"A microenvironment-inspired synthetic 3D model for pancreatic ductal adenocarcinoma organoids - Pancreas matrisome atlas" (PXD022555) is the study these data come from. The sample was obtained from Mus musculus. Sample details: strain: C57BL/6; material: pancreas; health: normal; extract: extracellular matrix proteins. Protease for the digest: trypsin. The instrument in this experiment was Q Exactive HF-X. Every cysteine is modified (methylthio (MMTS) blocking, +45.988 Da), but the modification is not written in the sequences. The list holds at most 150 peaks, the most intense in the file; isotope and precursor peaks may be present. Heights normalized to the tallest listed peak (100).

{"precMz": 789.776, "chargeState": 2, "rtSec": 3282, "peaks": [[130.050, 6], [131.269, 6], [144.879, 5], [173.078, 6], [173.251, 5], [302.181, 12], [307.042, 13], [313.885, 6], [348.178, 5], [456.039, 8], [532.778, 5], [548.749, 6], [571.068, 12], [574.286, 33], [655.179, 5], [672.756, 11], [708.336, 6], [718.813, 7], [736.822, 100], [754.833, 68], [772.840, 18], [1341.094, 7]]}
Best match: (fo)-CECDMGFVPSADGK 0.40
Annotated peaks: y6 = 574.286; b2 = 307.042; b4 = 571.068; b3 = 456.039